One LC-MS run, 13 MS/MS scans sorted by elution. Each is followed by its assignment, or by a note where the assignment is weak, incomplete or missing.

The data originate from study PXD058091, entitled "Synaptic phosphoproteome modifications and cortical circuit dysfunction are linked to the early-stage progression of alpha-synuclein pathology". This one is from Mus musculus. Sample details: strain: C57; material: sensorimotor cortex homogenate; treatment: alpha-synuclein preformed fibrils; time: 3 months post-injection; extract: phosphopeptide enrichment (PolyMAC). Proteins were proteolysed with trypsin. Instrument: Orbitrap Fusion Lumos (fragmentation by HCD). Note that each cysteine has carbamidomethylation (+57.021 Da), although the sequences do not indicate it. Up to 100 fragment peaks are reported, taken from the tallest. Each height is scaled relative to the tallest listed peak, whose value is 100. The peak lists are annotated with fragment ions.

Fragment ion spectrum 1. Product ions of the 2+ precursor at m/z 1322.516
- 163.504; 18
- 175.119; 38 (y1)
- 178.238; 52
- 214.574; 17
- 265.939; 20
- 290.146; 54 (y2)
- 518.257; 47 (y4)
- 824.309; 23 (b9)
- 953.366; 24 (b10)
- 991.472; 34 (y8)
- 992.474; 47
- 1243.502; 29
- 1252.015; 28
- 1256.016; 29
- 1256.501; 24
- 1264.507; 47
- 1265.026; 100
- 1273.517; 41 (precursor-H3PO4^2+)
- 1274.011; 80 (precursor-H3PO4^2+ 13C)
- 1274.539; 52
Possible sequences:
* EGEAAGGDHETES[Phospho]TSDKETDIDDR (very weak, 30%)
* EGEAAGGDHETESTS[Phospho]DKETDIDDR (very weak, 30%)
* EGEAAGGDHET[Phospho]ESTSDKETDIDDR (very weak, 15%)
* EGEAAGGDHETEST[Phospho]SDKETDIDDR (very weak, 10%)
The doubt is over which residue is modified.
Observed mass: 2643.017 Da

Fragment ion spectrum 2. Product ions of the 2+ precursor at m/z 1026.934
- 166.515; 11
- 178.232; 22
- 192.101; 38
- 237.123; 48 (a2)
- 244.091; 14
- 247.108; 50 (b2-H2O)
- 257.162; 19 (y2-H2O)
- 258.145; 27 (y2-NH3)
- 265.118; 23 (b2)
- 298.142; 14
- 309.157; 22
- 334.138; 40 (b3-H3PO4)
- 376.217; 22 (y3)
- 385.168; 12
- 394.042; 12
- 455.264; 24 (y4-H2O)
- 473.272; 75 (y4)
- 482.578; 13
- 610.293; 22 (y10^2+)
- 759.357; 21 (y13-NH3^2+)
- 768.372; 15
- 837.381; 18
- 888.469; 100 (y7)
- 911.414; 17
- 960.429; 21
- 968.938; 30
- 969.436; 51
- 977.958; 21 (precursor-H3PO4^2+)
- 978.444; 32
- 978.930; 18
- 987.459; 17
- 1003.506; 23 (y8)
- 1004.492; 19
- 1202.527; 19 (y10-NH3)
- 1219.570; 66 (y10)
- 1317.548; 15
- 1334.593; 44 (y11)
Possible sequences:
* YTS[Phospho]SSLDSEDCRVPTQK (weak, 55%)
* YTSS[Phospho]SLDSEDCRVPTQK (very weak, 25%)
* YTSSS[Phospho]LDSEDCRVPTQK (very weak, 15%)
The doubt is over which residue is modified.
Observed mass: 2051.853 Da

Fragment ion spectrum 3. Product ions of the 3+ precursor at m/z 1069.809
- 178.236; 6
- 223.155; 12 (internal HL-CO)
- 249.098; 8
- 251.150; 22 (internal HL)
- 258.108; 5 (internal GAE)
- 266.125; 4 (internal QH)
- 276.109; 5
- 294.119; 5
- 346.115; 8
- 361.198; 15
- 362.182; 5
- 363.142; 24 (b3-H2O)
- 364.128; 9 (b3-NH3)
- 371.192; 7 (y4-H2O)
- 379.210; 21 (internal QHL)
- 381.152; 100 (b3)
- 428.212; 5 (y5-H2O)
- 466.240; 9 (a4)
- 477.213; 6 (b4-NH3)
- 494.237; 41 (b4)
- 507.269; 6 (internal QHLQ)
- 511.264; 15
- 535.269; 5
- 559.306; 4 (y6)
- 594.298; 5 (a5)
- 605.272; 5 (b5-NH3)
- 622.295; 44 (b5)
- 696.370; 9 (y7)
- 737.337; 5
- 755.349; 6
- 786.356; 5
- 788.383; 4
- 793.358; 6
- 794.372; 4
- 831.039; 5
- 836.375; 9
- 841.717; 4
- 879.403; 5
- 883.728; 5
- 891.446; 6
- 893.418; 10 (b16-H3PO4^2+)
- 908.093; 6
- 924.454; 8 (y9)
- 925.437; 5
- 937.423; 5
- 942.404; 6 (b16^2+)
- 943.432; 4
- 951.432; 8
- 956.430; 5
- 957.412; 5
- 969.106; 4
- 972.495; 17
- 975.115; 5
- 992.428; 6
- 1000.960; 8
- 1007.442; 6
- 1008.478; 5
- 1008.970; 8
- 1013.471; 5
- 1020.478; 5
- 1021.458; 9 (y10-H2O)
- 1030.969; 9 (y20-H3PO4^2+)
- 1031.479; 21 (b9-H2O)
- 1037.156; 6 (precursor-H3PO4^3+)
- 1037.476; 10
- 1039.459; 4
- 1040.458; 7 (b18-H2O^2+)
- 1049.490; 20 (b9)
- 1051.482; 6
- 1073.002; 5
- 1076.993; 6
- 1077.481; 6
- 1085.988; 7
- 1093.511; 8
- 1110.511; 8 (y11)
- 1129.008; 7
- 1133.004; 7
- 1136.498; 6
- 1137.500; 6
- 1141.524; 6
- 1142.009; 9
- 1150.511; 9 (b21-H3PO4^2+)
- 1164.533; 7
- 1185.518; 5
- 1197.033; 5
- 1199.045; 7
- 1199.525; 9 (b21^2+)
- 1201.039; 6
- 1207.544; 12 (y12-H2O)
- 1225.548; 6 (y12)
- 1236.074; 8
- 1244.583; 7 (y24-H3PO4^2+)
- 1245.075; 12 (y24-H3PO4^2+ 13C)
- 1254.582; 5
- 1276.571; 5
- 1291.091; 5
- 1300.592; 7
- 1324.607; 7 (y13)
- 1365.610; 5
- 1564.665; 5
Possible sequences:
* DQHLQPSKDHRTS[Phospho]ASDVDADNNHLGAEVA (weak, 40%)
* DQHLQPSKDHRTSAS[Phospho]DVDADNNHLGAEVA (very weak, 30%)
* DQHLQPSKDHRT[Phospho]SASDVDADNNHLGAEVA (very weak, 15%)
The doubt is over which residue is modified.
Observed mass: 3206.405 Da

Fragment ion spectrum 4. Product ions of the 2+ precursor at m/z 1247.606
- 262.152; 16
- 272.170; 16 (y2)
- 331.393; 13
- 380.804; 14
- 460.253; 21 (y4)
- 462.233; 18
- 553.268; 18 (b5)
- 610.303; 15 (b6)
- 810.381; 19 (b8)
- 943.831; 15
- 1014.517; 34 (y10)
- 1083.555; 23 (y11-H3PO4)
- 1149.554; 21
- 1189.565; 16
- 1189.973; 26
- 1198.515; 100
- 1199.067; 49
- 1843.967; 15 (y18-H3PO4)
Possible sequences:
* AKTDHGAEIVYKS[Phospho]PVVSGDTSPR (strong, 85%)
Bond coverage: 6 of 22; Observed mass: 2493.197 Da

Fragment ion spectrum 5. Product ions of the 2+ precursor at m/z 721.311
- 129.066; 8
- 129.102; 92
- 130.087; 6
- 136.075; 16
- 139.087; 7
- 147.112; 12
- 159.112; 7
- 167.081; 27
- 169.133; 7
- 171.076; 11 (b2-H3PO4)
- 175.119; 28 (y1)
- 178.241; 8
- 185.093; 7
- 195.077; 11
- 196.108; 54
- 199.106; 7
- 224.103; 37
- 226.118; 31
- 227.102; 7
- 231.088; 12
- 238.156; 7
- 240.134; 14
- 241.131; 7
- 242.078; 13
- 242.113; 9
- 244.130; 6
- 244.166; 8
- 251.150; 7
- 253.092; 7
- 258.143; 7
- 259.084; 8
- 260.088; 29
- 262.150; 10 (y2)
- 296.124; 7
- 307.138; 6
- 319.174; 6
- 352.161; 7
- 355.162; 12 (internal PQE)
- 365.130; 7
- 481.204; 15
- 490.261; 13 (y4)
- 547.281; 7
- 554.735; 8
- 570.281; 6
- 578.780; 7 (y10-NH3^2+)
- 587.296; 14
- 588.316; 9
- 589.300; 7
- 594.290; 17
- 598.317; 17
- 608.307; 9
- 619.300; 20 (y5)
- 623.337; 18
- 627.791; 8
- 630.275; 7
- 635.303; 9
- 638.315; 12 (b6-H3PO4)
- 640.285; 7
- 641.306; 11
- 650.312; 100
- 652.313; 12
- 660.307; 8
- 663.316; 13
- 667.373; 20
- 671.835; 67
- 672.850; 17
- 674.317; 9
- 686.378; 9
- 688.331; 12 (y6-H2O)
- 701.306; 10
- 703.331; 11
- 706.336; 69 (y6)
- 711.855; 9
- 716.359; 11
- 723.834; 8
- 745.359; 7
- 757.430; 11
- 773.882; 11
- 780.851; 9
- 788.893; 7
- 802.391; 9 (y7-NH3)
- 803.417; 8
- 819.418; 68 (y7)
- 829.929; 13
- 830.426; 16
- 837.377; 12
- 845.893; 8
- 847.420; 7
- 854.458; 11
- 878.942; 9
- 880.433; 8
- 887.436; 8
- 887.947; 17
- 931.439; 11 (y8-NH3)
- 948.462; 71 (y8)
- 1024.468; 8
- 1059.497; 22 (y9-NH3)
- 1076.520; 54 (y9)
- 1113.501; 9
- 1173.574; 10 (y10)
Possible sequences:
* TS[Phospho]PQELSEEVSR (moderate, 70%)
* T[Phospho]SPQELSEEVSR (very weak, 20%)
The doubt is over which residue is modified.
Observed mass: 1440.607 Da

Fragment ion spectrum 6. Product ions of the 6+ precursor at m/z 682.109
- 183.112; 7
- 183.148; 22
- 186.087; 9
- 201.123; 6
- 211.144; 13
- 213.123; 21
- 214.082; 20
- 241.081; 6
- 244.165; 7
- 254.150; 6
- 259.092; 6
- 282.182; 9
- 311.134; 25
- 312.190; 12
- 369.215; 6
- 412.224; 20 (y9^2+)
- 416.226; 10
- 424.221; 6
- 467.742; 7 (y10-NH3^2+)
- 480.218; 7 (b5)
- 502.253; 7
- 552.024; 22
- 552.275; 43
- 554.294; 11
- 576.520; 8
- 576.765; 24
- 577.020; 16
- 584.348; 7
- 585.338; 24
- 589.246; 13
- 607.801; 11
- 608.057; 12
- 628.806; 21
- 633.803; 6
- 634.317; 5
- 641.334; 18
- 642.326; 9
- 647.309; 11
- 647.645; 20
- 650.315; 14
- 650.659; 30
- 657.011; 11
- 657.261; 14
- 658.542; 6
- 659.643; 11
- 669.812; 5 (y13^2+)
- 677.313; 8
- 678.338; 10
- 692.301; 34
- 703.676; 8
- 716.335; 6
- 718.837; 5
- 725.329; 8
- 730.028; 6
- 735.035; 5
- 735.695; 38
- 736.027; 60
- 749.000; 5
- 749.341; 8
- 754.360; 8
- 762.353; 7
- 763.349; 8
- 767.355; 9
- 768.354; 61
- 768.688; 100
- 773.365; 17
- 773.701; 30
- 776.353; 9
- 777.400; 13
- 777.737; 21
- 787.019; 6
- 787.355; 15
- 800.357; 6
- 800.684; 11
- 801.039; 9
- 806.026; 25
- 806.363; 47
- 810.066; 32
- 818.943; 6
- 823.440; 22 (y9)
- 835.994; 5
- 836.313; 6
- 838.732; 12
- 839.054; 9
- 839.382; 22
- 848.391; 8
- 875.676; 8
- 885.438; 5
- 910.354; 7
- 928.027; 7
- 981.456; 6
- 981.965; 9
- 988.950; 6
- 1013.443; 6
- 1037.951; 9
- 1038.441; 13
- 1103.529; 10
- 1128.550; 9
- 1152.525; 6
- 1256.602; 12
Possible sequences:
* AAEAHPQDDHVEEECFHDCS[Phospho]ASFEEEQPGAHVAGSK (very weak, 30%)
* AAEAHPQDDHVEEECFHDCSAS[Phospho]FEEEQPGAHVAGSK (very weak, 30%)
The doubt is over which residue is modified.
Observed mass: 4086.610 Da

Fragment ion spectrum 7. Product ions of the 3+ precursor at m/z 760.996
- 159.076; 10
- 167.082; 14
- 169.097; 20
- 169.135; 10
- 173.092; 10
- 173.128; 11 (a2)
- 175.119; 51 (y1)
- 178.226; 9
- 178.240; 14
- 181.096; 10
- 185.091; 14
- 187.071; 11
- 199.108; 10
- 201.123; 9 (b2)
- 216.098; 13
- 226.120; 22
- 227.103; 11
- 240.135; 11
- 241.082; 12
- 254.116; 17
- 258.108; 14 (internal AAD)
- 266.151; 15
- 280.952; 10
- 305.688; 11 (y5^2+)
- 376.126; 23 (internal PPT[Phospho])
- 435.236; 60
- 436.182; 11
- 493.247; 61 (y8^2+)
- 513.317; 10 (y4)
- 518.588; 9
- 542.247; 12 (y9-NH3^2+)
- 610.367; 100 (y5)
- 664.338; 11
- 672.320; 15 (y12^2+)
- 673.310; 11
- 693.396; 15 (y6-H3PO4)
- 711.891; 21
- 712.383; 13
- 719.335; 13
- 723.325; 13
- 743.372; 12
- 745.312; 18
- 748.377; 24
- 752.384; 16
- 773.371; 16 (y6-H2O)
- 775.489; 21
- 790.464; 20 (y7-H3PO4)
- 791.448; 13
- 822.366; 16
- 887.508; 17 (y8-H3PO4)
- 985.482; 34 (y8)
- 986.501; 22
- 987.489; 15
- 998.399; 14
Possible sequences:
* SLSPS[Phospho]PDSSTAADPPT[Phospho]PPQLR (weak, 40%)
* SLS[Phospho]PSPDSSTAADPPT[Phospho]PPQLR (very weak, 30%)
* SLSPSPDS[Phospho]STAADPPT[Phospho]PPQLR (very weak, 5%)
* SLSPSPDSS[Phospho]TAADPPT[Phospho]PPQLR (very weak, 5%)
The doubt is over which residue is modified.
Observed mass: 2279.966 Da

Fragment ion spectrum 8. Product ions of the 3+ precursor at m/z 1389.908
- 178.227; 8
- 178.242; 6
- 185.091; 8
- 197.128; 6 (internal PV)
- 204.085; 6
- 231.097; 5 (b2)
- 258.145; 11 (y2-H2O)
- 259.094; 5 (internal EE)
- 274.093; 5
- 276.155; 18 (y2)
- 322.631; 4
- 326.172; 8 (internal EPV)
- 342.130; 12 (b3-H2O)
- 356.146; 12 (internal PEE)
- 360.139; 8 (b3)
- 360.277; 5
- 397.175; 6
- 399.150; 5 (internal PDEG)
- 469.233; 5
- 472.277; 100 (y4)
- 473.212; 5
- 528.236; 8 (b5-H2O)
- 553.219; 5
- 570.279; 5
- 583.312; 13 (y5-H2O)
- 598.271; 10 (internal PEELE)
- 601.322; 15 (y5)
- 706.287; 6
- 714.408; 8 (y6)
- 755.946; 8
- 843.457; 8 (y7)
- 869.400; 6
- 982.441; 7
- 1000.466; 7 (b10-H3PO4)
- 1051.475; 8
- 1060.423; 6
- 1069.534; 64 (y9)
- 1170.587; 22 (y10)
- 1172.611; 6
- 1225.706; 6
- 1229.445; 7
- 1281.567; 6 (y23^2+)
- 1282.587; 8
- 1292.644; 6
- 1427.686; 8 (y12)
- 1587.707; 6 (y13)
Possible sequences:
* ETEVSKGS[Phospho]AES[Phospho]PDEGITTTEGEGECEQTPEELEPVEK (very weak, 25%)
* ETEVS[Phospho]KGSAES[Phospho]PDEGITTTEGEGECEQTPEELEPVEK (very weak, 25%)
* ETEVSKGSAES[Phospho]PDEGITTT[Phospho]EGEGECEQTPEELEPVEK (very weak, 5%)
* ETEVSKGSAES[Phospho]PDEGIT[Phospho]TTEGEGECEQTPEELEPVEK (very weak, 5%)
The doubt is over which residue is modified.
Observed mass: 4166.702 Da

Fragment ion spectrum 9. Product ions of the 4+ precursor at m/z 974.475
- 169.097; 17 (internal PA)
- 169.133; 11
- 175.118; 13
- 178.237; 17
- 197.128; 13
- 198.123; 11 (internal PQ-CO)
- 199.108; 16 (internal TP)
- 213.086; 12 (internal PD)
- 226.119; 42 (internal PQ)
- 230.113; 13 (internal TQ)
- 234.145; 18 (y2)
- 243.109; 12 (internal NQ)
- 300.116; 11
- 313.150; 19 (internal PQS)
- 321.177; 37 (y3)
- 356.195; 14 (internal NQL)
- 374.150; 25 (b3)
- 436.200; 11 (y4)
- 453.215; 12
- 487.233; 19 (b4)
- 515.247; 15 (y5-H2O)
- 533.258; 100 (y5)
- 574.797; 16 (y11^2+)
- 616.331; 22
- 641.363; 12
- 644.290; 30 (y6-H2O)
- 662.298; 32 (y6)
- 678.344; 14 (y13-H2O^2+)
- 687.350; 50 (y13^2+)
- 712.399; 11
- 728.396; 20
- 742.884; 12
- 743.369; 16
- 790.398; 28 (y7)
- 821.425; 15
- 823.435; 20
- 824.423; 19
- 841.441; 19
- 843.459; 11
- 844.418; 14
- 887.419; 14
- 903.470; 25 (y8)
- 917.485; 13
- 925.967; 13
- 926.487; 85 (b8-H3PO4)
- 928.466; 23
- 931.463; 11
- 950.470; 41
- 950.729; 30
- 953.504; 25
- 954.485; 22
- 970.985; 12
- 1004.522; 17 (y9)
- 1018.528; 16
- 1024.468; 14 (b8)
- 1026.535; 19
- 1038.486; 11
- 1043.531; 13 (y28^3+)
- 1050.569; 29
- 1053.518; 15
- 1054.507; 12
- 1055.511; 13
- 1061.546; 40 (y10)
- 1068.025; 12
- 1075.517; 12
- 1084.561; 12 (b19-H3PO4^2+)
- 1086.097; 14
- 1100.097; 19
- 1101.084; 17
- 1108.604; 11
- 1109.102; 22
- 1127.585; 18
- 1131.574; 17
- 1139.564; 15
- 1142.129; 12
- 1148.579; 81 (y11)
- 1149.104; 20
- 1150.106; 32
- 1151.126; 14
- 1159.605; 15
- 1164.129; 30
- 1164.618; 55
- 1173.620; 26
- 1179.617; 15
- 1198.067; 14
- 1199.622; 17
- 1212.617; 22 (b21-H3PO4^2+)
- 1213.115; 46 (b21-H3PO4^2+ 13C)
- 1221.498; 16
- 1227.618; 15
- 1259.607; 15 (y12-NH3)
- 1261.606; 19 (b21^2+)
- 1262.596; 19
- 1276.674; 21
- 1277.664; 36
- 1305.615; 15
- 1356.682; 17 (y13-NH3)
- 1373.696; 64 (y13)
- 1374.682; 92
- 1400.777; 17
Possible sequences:
* MNQLLS[Phospho]RTPALS[Phospho]PQRPLTTQQPQSGTLKEPDSSK (moderate, 80%)
* MNQLLSRT[Phospho]PALS[Phospho]PQRPLTTQQPQSGTLKEPDSSK (very weak, 5%)
* MNQLLS[Phospho]RTPALSPQRPLTT[Phospho]QQPQSGTLKEPDSSK (very weak, 5%)
* MNQLLS[Phospho]RTPALSPQRPLT[Phospho]TQQPQSGTLKEPDSSK (very weak, 5%)
The doubt is over which residue is modified.
Observed mass: 3893.871 Da

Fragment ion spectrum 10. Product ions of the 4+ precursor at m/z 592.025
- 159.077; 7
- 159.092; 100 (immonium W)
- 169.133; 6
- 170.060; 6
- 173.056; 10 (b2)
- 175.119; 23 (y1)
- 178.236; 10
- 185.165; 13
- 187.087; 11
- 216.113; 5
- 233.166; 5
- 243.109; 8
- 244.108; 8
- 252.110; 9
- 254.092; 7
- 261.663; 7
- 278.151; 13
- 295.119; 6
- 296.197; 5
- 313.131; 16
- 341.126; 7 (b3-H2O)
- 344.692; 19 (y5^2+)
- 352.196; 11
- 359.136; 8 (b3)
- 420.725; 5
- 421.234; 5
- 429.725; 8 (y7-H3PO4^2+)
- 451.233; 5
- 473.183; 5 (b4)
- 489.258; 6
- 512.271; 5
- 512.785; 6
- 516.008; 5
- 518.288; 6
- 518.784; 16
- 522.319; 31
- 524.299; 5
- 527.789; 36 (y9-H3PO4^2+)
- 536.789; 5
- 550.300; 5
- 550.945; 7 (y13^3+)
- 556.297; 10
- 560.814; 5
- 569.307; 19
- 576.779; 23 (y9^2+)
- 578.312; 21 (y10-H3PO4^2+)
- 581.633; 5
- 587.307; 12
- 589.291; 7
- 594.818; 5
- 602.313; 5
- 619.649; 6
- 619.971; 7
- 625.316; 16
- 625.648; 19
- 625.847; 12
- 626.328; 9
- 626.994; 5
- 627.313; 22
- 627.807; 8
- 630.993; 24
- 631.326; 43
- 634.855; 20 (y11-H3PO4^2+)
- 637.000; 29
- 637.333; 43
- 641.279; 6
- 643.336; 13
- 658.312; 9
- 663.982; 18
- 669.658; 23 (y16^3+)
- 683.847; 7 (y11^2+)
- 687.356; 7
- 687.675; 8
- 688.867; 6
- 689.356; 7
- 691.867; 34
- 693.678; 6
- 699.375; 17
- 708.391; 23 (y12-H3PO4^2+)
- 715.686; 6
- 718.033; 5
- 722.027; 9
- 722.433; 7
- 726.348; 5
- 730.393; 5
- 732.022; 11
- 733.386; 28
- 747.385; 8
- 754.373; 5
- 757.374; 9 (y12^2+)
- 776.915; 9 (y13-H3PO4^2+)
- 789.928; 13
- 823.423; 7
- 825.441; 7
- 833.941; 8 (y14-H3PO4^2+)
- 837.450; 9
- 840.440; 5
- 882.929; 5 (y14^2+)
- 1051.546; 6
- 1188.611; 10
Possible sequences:
* DGWNQNHFITPVS[Phospho]TLERDR (moderate, 75%)
* DGWNQNHFITPVST[Phospho]LERDR (very weak, 25%)
The doubt is over which residue is modified.
Observed mass: 2364.071 Da

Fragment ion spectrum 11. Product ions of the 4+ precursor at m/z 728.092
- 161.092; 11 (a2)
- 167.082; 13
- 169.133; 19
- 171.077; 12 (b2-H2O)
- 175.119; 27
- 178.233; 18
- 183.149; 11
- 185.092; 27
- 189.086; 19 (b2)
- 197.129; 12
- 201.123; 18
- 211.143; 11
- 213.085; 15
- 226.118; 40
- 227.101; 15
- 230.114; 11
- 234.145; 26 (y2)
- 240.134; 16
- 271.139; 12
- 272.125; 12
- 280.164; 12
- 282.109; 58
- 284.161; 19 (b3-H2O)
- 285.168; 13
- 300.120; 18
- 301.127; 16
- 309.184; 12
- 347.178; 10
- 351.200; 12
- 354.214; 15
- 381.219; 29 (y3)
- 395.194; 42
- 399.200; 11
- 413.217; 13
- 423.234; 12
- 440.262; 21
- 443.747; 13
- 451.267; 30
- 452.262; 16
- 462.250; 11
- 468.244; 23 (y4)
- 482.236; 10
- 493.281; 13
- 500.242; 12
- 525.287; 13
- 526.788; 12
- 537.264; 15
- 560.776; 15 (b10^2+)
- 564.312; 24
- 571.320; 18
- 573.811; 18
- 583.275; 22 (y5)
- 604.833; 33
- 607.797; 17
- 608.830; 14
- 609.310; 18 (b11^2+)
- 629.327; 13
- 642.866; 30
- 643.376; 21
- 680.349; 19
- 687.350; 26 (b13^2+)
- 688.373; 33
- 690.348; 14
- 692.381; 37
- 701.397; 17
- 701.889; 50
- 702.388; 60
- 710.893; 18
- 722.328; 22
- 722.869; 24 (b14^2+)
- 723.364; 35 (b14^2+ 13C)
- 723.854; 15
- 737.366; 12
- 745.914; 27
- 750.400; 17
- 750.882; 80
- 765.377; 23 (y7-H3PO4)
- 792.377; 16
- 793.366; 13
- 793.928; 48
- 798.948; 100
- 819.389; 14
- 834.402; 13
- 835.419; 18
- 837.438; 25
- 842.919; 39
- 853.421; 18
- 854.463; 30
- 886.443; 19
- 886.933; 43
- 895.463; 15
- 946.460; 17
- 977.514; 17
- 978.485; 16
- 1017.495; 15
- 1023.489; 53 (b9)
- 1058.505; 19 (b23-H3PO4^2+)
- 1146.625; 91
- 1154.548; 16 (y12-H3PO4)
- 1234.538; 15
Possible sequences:
* TSLPQHVMEPPVGAAAAGTSGSS[Phospho]LDSFSK (weak, 50%)
* TSLPQHVMEPPVGAAAAGTS[Phospho]GSSLDSFSK (very weak, 20%)
* TSLPQHVMEPPVGAAAAGT[Phospho]SGSSLDSFSK (very weak, 15%)
* TSLPQHVMEPPVGAAAAGTSGS[Phospho]SLDSFSK (very weak, 5%)
The doubt is over which residue is modified.
Observed mass: 2908.339 Da

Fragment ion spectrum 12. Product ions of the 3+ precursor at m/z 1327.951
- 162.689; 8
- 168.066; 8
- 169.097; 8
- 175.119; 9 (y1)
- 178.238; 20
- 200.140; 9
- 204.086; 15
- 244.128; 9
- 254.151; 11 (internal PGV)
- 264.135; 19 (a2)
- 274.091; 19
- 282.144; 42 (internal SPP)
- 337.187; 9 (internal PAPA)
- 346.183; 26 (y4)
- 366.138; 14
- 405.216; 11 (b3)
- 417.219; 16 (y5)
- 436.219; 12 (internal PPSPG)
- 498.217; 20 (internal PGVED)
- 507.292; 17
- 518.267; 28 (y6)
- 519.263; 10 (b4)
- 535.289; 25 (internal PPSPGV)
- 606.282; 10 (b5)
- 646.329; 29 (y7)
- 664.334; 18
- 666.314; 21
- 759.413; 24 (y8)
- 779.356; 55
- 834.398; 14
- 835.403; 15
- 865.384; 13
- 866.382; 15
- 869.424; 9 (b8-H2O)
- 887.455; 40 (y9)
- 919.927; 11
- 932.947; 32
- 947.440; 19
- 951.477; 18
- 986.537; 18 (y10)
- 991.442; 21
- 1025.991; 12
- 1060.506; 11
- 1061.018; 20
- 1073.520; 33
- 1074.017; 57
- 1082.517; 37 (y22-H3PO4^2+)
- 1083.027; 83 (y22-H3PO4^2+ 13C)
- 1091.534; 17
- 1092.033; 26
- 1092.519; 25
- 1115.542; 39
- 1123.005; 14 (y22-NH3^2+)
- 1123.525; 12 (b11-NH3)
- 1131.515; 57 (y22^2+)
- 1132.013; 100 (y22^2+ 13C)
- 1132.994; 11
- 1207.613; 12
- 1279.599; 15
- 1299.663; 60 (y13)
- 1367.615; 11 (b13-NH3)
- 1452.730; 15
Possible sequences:
* QYLNSPPSPGVEDPAPAPPSPGVCTS[Phospho]PSEVQLQTAGGGR (moderate, 75%)
* QYLNSPPSPGVEDPAPAPPSPGVCT[Phospho]SPSEVQLQTAGGGR (very weak, 5%)
The doubt is over which residue is modified.
Observed mass: 3980.831 Da

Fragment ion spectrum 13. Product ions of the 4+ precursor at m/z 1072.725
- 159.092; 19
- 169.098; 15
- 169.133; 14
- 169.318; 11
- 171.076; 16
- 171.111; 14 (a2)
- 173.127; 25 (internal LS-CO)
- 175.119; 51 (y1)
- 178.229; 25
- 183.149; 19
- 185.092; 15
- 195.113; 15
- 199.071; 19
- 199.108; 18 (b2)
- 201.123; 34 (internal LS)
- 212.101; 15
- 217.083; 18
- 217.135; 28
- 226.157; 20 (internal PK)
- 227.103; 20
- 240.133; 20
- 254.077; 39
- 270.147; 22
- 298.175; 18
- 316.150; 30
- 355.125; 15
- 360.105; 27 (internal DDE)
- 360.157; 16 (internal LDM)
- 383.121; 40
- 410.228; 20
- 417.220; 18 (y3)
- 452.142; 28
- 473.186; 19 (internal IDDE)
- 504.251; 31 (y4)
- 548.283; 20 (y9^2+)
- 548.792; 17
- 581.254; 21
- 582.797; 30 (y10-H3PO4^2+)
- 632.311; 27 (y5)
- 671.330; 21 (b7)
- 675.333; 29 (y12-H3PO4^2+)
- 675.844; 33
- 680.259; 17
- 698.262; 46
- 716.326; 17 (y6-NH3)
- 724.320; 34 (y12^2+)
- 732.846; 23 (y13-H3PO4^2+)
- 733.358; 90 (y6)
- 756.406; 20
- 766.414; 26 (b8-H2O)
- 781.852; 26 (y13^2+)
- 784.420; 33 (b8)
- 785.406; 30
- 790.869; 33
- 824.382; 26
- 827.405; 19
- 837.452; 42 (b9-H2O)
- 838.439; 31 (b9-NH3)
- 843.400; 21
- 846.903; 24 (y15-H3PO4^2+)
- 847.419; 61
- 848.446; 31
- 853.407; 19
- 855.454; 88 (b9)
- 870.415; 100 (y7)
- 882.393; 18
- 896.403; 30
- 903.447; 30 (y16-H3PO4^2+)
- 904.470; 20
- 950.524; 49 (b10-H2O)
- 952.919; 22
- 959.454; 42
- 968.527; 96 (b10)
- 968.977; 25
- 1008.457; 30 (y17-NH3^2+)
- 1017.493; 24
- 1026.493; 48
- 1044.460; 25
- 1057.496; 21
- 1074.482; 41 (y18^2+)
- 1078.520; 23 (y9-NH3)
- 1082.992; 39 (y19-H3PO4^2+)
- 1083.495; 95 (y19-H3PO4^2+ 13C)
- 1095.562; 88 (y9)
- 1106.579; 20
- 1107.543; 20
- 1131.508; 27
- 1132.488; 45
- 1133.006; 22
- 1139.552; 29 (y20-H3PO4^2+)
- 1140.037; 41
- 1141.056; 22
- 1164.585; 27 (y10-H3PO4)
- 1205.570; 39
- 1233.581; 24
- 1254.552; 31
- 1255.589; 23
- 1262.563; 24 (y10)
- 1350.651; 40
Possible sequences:
* TPGLSQSLALSSDES[Phospho]LDMIDDEILDDGQS[Phospho]PKHTQSQNR (weak, 50%)
* TPGLSQSLALSS[Phospho]DESLDMIDDEILDDGQS[Phospho]PKHTQSQNR (weak, 40%)
* TPGLSQSLALS[Phospho]SDESLDMIDDEILDDGQS[Phospho]PKHTQSQNR (very weak, 10%)
The doubt is over which residue is modified.
Observed mass: 4286.871 Da